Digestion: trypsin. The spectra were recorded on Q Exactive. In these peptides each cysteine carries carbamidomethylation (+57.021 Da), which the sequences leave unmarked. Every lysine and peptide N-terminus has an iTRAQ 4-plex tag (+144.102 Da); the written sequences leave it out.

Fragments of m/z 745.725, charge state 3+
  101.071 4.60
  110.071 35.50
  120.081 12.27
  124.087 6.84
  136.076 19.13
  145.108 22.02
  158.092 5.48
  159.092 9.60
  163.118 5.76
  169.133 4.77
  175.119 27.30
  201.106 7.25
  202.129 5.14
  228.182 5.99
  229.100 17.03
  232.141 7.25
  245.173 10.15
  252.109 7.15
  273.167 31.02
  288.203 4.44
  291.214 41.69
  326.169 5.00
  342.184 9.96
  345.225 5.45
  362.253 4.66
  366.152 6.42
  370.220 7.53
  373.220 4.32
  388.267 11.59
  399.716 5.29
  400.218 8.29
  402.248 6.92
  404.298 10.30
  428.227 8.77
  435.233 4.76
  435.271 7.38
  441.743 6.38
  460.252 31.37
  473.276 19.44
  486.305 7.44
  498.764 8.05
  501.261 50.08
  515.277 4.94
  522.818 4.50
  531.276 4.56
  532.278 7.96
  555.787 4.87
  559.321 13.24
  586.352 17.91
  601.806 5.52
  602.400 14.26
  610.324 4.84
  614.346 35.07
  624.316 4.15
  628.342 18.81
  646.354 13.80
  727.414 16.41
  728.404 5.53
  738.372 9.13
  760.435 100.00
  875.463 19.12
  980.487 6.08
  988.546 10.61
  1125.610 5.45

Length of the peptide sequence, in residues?
The peptide has 18 residues.

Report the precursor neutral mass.
2234.153 Da, from (m/z − 1.00728) × 3.

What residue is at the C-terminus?
That is arginine (R).

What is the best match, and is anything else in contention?
SLDVSVHNNHIDPVEFLR (almost certain)

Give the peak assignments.
760.435 is y6+, 110.071 is imm. H, 460.252 is b3+, 175.119 is y1+, 145.108 is whole tag, 875.463 is y7+, 628.342 is b5-H2O+, 727.414 is b6-H2O+, 646.354 is b5+, 559.321 is b4+, 120.081 is imm. F, 988.546 is y8+, 738.372 is b12++, 498.764 is b8++, 435.271 is y3+, 232.141 is b1+, 252.109 is int. HN, 366.152 is int. HNN, 441.743 is b7++, 158.092 is y1-NH3+, 345.225 is b2+, 1125.610 is y9+, 326.169 is int. IDP, 555.787 is b9++, 288.203 is y2+, 624.316 is b10++

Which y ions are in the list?
y1, y2, y3, y6, y7, y8 and y9.

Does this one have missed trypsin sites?
None were missed.

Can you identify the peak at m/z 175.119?
The peak at m/z 175.119 belongs to y1+, i.e. the last residue (R), charge 1+.